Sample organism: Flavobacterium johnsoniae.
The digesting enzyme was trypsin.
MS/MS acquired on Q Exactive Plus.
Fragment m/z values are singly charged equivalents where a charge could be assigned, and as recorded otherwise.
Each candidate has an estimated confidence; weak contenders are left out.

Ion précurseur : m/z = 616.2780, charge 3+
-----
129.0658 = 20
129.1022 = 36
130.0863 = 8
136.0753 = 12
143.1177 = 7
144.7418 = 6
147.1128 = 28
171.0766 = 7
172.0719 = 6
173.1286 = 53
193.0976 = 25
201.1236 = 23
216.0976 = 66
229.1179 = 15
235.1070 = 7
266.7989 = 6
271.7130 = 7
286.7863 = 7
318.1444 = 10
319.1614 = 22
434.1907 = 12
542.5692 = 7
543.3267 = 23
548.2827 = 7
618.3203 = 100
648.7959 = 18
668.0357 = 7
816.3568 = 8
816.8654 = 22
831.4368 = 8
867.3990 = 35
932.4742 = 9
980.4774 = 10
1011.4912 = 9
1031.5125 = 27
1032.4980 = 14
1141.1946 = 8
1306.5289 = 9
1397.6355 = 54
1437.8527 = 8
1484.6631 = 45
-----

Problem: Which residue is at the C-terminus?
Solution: K (lysine).

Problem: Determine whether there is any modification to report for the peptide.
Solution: The answer is no.

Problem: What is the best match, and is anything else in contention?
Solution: TNFSTSDNINYRDGDK [99%]

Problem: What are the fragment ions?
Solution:
147.1128	y1
319.1614	y3
434.1907	y4
867.3990	y7
980.4774	y8
648.7959	y11^2+
1397.6355	y12
1484.6631	y13
816.3568	y14^2+
216.0976	b2
129.1022	y1-H2O
130.0863	y1-NH3
136.0753	imm. Y

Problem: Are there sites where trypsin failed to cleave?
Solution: 1, namely after R12.